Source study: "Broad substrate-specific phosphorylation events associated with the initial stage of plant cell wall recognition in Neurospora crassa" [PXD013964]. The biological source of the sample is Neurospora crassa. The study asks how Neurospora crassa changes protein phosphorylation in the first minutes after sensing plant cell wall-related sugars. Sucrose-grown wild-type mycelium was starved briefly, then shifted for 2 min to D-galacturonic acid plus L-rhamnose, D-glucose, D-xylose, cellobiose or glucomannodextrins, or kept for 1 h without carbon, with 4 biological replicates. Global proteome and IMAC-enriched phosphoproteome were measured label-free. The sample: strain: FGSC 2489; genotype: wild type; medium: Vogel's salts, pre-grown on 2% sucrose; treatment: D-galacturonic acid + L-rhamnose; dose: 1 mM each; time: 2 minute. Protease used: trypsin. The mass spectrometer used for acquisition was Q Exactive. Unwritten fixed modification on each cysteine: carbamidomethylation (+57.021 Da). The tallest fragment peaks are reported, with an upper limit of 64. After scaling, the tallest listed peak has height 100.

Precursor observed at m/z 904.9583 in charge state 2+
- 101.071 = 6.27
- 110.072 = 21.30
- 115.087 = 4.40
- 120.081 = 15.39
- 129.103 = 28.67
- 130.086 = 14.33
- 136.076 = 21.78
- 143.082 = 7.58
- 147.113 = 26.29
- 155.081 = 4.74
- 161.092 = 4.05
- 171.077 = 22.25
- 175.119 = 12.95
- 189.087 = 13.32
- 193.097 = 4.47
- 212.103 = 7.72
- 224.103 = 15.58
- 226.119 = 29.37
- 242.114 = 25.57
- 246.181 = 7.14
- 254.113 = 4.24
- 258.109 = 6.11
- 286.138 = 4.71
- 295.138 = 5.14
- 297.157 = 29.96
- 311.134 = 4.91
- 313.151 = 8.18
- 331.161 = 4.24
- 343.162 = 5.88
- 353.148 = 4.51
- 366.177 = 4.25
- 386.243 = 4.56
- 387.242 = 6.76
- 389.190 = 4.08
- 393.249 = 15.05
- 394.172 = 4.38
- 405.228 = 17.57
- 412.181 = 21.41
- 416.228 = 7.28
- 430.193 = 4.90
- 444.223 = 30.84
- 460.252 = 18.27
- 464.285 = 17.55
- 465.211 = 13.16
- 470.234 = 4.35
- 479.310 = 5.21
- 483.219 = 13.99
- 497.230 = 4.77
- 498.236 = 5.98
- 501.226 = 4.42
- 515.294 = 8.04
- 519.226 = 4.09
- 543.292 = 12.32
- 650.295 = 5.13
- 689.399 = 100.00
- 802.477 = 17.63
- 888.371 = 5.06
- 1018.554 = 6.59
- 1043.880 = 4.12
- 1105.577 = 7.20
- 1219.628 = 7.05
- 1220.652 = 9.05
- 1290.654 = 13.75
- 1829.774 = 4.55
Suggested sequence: ASTSTAANSSELPQAFVK
Assignment confidence: 99%
Other possibilities: none
Mods: none; Formula: C77H125N21O29; Error: +3.8 ppm; Matched intensity: 50%; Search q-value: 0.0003; Organism: Neurospora crassa; Neutral mass: 1807.902 Da
Peak assignments:
689.399	y6
444.223	internal PQAF
297.157	internal PQA
129.103	y1-H2O
147.113	y1
242.114	b3-H2O
802.477	y7
464.285	y4
120.081	imm. F
393.249	y3
130.086	y1-NH3
1290.654	y12
543.292	internal PQAFV
1105.577	y10
246.181	y2
1219.628	y11
1018.554	y9
101.071	imm. Q
430.193	b5-H2O
501.226	b6-H2O
331.161	internal STAA